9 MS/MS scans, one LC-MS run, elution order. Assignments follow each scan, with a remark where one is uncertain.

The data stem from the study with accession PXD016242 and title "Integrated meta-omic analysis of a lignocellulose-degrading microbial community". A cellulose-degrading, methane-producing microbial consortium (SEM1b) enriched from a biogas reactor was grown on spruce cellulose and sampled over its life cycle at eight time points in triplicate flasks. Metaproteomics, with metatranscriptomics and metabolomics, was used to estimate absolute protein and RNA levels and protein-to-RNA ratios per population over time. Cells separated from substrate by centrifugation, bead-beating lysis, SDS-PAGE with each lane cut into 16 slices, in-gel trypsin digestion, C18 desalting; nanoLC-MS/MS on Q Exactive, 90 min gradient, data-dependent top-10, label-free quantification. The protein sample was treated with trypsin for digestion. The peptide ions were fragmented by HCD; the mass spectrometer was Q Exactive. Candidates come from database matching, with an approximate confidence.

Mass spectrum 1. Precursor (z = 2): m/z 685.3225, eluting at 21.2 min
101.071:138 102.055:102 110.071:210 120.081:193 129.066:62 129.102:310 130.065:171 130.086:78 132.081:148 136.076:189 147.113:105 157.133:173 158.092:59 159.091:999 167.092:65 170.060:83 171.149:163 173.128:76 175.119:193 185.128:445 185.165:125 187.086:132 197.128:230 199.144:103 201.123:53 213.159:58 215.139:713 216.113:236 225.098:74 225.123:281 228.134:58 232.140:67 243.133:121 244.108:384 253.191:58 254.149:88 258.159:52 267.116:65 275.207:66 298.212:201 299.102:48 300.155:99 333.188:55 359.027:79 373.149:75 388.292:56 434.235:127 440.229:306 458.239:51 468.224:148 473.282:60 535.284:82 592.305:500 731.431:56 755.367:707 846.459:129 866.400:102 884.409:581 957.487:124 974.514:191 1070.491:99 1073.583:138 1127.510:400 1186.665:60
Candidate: ELGWEYGTTTGR - 99%
Fragment assignments: 102.06 a1, 136.08 immonium Y, 158.09 y1-NH3, 159.09 immonium W, 175.12 y1, 215.14 a2, 216.11 GW-CO internal, 225.12 b2-H2O, 232.14 y2, 243.13 b2, 244.11 GW internal, 300.16 b3, 333.19 y3, 373.15 GWE internal, 434.24 y4, 468.22 b4-H2O, 535.28 y5, 592.31 y6, 755.37 y7, 866.40 y8-H2O, 884.41 y8, 1070.49 y9, 1127.51 y10

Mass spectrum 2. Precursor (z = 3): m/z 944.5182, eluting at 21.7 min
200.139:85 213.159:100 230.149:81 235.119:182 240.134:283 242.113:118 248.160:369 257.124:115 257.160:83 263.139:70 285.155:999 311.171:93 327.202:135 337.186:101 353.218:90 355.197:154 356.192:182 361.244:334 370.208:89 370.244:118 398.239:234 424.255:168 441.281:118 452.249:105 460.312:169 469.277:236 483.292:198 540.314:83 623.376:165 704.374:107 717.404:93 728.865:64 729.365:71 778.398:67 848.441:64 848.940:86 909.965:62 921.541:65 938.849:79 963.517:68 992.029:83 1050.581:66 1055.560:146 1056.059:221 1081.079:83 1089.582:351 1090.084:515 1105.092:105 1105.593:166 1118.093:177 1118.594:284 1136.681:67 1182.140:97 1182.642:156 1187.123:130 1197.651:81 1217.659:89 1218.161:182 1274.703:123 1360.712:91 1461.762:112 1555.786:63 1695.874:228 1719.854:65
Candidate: GQVLAK[+57.0215]PGSIKPHTYFEAQVYVLTK - 55%; else GQVLAKPGSIK[+57.0215]PHTYFEAQVYVLTK - 15%; else none of these - 30%
The doubt is over which residue is modified.
Fragment assignments (first sequence): 213.16 VL internal, 230.15 y2-H2O, 235.12 PH internal, 242.11 PGS internal, 248.16 y2, 257.16 a3, 263.14 VY internal, 285.16 b3, 355.20 PGSI internal, 361.24 y3, 370.24 a4, 398.24 b4, 441.28 a5, 452.25 b5-NH3, 460.31 y4, 469.28 b5, 483.29 PGSIK internal, 623.38 y5, 848.44 y14^2, 848.94 y14^2 iso1, 921.54 y8, 938.85 p-NH3^3, 1050.58 y9, 1055.56 b19^2, 1056.06 b19^2 iso1, 1081.08 y19-NH3^2, 1089.58 y19^2, 1090.08 y19^2 iso1, 1105.09 b20^2, 1105.59 b20^2 iso1, 1136.68 b11, 1182.14 y20^2, 1182.64 y20^2 iso1, 1197.65 y10, 1217.66 y21^2, 1218.16 y21^2 iso1, 1360.71 y11, 1461.76 y12, 1695.87 y14

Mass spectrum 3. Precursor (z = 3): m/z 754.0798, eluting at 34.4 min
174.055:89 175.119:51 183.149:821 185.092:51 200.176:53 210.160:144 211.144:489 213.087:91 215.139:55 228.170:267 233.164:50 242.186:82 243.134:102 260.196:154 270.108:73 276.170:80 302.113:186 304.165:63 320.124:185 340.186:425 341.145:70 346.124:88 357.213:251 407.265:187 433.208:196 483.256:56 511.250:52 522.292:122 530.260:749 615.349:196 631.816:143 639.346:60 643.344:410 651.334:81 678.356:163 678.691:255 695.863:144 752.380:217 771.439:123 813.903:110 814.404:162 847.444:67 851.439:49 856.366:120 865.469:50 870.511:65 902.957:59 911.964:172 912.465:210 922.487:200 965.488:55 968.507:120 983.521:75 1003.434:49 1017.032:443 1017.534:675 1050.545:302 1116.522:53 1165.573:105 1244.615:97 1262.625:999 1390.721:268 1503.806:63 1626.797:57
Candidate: KVPLEW[+3.9949]IKPDGAGLTEDFIK - 90%
Fragment assignments: 185.09 PD-CO internal, 200.18 a2, 210.16 b2-H2O, 211.14 b2-NH3, 213.09 PD internal, 215.14 LT internal, 228.17 b2, 242.19 y2-H2O, 243.13 LE internal, 260.20 y2, 270.11 PDG internal, 276.17 W[+3.9949]I-CO internal, 302.11 EW[+3.9949]-H2O internal, 304.17 W[+3.9949]I internal, 320.12 EW[+3.9949] internal, 340.19 PLE internal, 341.15 PDGA internal, 346.12 TED internal, 407.27 y3, 433.21 LEW[+3.9949] internal, 511.25 PDGAGL internal, 522.29 y4, 530.26 PLEW[+3.9949] internal, 631.82 y12^2, 643.34 PLEW[+3.9949]I internal, 651.33 y5, 678.36 y18^3, 678.69 y18^3 iso1, 695.86 y13^2, 752.38 y6, 771.44 PLEW[+3.9949]IK internal, 847.44 y15^2, 865.47 y7, 870.51 b7, 902.96 y16-H2O^2, 911.96 y16^2, 912.47 y16^2 iso1, 922.49 y8, 968.51 y17^2, 1017.03 y18^2, 1017.53 y18^2 iso1, 1050.55 y10, 1165.57 y11, 1244.62 y12-H2O, 1262.63 y12, 1390.72 y13, 1503.81 y14

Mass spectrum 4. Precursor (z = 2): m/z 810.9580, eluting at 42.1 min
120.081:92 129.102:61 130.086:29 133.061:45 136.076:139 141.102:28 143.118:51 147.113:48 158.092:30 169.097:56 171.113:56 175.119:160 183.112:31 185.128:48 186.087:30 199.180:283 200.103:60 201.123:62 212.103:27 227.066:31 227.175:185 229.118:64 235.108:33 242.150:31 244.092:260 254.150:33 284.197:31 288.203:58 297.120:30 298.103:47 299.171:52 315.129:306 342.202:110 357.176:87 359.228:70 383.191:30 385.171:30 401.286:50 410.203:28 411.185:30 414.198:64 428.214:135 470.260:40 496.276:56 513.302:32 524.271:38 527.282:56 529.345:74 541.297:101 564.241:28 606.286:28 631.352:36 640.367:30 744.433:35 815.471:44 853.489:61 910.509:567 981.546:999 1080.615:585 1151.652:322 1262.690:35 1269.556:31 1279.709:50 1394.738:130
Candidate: LLDQAVAGD[-18.0106]NIGALLR - 85%; else none of these - 15%
Fragment assignments: 143.12 AV-CO internal, 158.09 y1-NH3, 171.11 AV internal, 175.12 y1, 185.13 AL internal, 199.18 a2, 200.10 QA internal, 201.12 LD-CO internal, 227.18 b2, 229.12 LD internal, 242.15 AVA internal, 244.09 DQ internal, 288.20 y2, 299.17 QAV internal, 315.13 DQA internal, 342.20 b3, 357.18 LDQ internal, 401.29 y3, 414.20 DQAV internal, 428.21 LDQA internal, 470.26 b4, 513.30 a5, 524.27 b5-NH3, 529.35 y5, 541.30 b5, 631.35 y13-H2O^2, 640.37 b6, 853.49 y8, 910.51 y9, 981.55 y10, 1080.62 y11, 1151.65 y12, 1262.69 y13-NH3, 1279.71 y13, 1394.74 y14

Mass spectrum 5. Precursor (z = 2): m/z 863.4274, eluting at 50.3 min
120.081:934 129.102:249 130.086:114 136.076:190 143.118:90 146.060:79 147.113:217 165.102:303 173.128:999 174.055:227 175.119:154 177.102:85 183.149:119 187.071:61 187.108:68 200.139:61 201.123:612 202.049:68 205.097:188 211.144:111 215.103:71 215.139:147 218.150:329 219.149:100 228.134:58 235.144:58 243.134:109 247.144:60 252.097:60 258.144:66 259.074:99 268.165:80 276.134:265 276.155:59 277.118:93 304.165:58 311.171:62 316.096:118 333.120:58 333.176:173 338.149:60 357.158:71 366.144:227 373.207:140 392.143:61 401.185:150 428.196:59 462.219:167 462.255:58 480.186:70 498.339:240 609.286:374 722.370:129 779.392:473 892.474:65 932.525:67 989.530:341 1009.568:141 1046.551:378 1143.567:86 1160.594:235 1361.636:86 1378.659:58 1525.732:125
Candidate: TVFW[+31.9898]NGPLGLFEDAK - 90%
Fragment assignments: 120.08 immonium F, 129.10 y1-H2O, 130.09 y1-NH3, 147.11 y1, 173.13 a2, 183.15 PL-CO internal, 187.07 DA internal, 200.14 y2-H2O, 201.12 b2, 211.14 PL internal, 218.15 y2, 219.15 VF-CO internal, 247.14 VF internal, 268.17 GPL internal, 277.12 FE internal, 333.12 W[+31.9898]N internal, 333.18 y3, 338.15 FW[+31.9898]-CO internal, 366.14 FW[+31.9898] internal, 392.14 FED internal, 462.22 y4, 480.19 FW[+31.9898]N internal, 609.29 y5, 722.37 y6, 779.39 y7, 892.47 y8, 989.53 y9, 1046.55 y10, 1143.57 y11-NH3, 1160.59 y11, 1361.64 y12-NH3, 1378.66 y12, 1525.73 y13

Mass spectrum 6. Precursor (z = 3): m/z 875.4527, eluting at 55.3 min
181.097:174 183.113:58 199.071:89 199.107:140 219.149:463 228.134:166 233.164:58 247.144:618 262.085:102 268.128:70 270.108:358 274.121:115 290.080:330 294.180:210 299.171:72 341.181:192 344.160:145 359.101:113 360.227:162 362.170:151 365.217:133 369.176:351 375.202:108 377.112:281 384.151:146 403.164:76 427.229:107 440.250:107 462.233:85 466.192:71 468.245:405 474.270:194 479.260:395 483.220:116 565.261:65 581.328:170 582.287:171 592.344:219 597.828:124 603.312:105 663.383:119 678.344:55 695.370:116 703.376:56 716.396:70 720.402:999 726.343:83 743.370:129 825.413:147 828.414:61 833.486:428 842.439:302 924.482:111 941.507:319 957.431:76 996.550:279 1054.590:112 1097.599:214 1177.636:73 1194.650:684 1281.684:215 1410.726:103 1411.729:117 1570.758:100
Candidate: IFVNPGDVIIC[+57.0215]ESPSYLGAINAFK - 75%; else none of these - 25%
Fragment assignments: 183.11 y3^2, 233.16 a2, 270.11 PGD internal, 294.18 y2, 299.17 AIN internal, 359.10 C[+57.0215]ES-H2O internal, 360.23 b3, 365.22 y3, 369.18 PGDV internal, 377.11 C[+57.0215]ES internal, 384.15 NPGD internal, 403.16 IC[+57.0215]E internal, 462.23 y4-NH3, 474.27 b4, 479.26 y4, 592.34 y5, 663.38 y6, 703.38 y7-NH3, 720.40 y7, 726.34 b7-NH3, 743.37 b7, 825.41 b8-NH3, 833.49 y8, 842.44 b8, 996.55 y9

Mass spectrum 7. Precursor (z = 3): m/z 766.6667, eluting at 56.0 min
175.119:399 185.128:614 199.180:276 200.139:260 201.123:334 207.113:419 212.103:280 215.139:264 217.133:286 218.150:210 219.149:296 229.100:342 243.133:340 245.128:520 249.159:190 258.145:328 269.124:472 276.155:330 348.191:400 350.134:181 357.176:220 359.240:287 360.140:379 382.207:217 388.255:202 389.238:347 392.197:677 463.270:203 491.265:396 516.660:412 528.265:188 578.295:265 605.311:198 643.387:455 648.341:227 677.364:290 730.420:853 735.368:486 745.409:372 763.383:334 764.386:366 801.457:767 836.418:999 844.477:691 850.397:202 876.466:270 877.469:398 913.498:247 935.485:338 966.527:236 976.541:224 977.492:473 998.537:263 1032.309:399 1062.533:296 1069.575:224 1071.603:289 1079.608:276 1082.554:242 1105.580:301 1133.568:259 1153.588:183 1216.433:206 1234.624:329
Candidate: AYDASVQDELAFVTSC[+57.0215]VLEK, carrying an iron(III) ion in place of three protons (+52.911 Da) at an undetermined site - 40%; else none of these - 60%
Fragment assignments: 207.11 a2, 258.15 y2-H2O, 276.16 y2, 348.19 FVT internal, 389.24 y3, 648.34 y5, 735.37 y6, 836.42 y7, 935.49 y8, 1032.31 b9, 1082.55 y9, 1153.59 y10, 1216.43 b11

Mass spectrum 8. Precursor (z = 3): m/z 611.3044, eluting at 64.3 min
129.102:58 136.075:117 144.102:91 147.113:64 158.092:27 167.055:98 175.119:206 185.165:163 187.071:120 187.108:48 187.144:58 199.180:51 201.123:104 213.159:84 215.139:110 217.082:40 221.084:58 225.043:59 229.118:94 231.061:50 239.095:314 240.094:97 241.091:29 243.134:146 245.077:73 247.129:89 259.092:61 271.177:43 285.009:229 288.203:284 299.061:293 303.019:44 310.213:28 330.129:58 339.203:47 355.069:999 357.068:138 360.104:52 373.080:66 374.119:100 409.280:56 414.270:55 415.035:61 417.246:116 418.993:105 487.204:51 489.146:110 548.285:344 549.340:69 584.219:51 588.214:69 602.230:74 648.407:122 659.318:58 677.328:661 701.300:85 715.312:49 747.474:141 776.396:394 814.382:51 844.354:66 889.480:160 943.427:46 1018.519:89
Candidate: VDDEELLELVEMEIR - 99%
Fragment assignments: 158.09 y1-NH3, 175.12 y1, 187.11 a2, 271.18 y2-NH3, 288.20 y2, 330.13 b3, 360.10 DDE internal, 374.12 DEE internal, 417.25 y3, 487.20 DEEL internal, 489.15 DDEE internal, 548.29 y4, 588.21 b5, 659.32 y5-H2O, 677.33 y5, 701.30 b6, 776.40 y6, 814.38 b7, 889.48 y7, 943.43 b8, 1018.52 y8

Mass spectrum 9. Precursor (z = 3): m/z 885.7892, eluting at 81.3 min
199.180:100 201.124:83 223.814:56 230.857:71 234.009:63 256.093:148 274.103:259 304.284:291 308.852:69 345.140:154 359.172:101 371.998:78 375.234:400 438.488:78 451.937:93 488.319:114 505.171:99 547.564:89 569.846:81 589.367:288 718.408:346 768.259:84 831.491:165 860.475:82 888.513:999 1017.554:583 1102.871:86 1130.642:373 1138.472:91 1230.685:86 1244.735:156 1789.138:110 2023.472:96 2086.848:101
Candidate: DTGAC[+57.0215]MSPFNAFLLLQ[+0.9840]GLETLSLR - 90%
Fragment assignments: 201.12 LS internal, 256.09 b3-H2O, 274.10 b3, 345.14 b4, 359.17 PFN internal, 375.23 y3, 488.32 y4, 505.17 b5, 589.37 y5, 718.41 y6, 831.49 y7, 888.51 y8, 1017.55 y9, 1130.64 y10